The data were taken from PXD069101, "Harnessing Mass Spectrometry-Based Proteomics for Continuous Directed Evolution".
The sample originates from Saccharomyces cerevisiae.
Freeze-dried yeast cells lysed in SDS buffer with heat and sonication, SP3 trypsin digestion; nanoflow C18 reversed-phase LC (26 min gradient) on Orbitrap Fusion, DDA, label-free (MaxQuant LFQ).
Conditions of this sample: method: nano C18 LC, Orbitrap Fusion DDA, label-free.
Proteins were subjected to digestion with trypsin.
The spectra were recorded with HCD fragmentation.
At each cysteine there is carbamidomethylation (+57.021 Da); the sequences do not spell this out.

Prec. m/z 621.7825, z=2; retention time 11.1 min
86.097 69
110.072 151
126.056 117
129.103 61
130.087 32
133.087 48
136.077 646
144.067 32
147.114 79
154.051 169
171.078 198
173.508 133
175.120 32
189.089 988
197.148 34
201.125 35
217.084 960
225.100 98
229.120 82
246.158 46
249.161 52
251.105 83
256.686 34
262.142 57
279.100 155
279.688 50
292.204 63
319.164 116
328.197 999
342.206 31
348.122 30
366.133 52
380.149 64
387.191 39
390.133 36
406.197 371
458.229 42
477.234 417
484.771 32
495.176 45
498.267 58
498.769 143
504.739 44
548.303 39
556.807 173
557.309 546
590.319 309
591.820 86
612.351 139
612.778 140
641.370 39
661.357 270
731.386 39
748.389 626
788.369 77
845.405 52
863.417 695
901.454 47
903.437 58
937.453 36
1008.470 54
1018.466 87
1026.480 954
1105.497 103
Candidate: SEYDSALASGDK (confidence 0.99)
Modified residues: none; Chemical formula: C51H79N13O23; Calculated monoisotopic mass: 1241.5412 Da; Backbone bonds with an ion: 10 of 11; Observed mass: 1241.550 Da; Termini: one end was not made by the enzyme
Fragment assignments:
86.097 69 L/I immonium
110.072 151 unknown
126.056 117 unknown
129.103 61 y1-18
130.087 32 y1-17
133.087 48 unknown
136.077 646 Y immonium
144.067 32 unknown
147.114 79 y1
154.051 169 unknown
171.078 198 unknown
173.508 133 unknown
175.120 32 unknown
189.089 988 a2
197.148 34 unknown
201.125 35 unknown
217.084 960 b2
225.100 98 unknown
229.120 82 unknown
246.158 46 unknown
249.161 52 unknown
251.105 83 int. YD-28
256.686 34 unknown
262.142 57 y2
279.100 155 int. YD
279.688 50 unknown
292.204 63 unknown
319.164 116 y3
328.197 999 unknown
342.206 31 unknown
348.122 30 int. YDS-18
366.133 52 int. YDS
380.149 64 b3
387.191 39 int. DSAL
390.133 36 unknown
406.197 371 y4
458.229 42 unknown
477.234 417 y5
484.771 32 unknown
495.176 45 b4
498.267 58 unknown
498.769 143 unknown
504.739 44 y10-18(2+)
548.303 39 unknown
556.807 173 unknown
557.309 546 unknown
590.319 309 y6
591.820 86 unknown
612.351 139 unknown
612.778 140 precursor-18(2+)
641.370 39 unknown
661.357 270 y7
731.386 39 unknown
748.389 626 y8
788.369 77 unknown
845.405 52 y9-18
863.417 695 y9
901.454 47 unknown
903.437 58 unknown
937.453 36 unknown
1008.470 54 y10-18
1018.466 87 unknown
1026.480 954 y10
1105.497 103 unknown